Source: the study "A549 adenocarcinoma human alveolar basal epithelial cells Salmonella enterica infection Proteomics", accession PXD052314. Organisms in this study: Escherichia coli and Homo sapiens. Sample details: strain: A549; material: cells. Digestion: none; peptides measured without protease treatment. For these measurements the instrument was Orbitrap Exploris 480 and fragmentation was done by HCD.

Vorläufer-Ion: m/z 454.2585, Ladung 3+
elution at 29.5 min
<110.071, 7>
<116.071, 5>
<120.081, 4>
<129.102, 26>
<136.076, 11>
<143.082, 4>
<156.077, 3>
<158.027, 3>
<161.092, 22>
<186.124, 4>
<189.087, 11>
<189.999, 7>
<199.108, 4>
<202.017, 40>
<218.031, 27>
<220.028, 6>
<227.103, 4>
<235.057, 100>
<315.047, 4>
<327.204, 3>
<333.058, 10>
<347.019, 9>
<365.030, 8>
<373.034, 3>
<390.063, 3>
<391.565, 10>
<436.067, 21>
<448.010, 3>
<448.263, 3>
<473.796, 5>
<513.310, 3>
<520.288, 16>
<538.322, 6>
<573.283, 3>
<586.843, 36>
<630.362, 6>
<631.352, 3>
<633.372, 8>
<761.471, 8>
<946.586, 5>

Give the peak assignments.
520.288 -> y4, 633.372 -> y5 +L, 761.471 -> y6 +K, 946.586 -> y8 +GK, 473.796 -> y8++, 538.322 -> y9++ +E, 586.843 -> y10++ +P, 391.565 -> y10+++, 630.362 -> y11++ +S, 189.087 -> b2 +TS, 161.092 -> a2, 120.081 -> F immonium

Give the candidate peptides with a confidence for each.
TSPEGKKLPRTF [0.99]